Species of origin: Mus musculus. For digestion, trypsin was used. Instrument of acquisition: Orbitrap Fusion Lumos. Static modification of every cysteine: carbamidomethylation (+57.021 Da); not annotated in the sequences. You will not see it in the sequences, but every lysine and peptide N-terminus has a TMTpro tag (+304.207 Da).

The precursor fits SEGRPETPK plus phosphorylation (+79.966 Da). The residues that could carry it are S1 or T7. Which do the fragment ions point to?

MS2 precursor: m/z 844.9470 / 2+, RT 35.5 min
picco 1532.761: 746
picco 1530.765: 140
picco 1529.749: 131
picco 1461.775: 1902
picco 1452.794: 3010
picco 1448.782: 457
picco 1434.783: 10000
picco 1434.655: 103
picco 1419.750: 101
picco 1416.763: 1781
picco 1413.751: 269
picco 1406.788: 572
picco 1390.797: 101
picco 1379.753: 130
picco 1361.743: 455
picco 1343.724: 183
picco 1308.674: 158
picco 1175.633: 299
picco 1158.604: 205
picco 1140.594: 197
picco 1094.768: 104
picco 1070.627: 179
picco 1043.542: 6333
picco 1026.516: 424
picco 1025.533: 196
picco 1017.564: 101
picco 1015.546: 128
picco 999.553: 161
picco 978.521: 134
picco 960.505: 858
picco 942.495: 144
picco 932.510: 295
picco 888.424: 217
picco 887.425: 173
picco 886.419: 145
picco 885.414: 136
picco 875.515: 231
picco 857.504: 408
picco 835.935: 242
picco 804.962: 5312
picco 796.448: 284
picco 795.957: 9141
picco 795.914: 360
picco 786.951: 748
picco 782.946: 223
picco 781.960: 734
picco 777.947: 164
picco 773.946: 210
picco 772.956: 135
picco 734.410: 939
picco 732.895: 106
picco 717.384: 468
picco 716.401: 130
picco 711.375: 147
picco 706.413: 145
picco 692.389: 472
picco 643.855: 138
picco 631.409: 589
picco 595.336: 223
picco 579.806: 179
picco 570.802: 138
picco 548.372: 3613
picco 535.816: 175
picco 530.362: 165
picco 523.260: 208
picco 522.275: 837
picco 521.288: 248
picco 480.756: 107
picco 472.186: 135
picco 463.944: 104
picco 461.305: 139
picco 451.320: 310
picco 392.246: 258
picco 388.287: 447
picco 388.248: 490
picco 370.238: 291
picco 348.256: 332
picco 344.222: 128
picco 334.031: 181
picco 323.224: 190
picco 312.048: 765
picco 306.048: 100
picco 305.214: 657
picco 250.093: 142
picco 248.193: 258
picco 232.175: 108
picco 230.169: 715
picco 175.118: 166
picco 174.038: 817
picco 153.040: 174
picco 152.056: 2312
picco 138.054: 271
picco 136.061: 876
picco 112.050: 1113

The residue carrying it is T7: SEGRPET(+79.97)PK. The evidence from b1 at 392.246, b4 at 734.410 and b6 at 960.505 fits T7 and not S1.

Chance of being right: 99%
Peak identities:
* 451.32 = y1
* 548.37 = y2
* 392.25 = b1
* 521.29 = b2
* 734.41 = b4
* 960.51 = b6
* 480.76 = b6^2
* 530.36 = y2-18
* 631.41 = y3-98
* 711.38 = y3-18
* 857.50 = y5-98
* 1070.63 = y7-98
* 535.82 = y7-98^2
* 716.40 = b4-18
* 717.38 = b4-17
* 942.50 = b6-18
* 1043.54 = b7-98
* 522.28 = b7-98^2
* 1140.59 = b8-98
* 570.80 = b8-98^2
* 706.41 = a4
* 932.51 = a6
* 795.96 = prec-98^2
* 835.94 = prec-18^2
* 305.21 = whole tag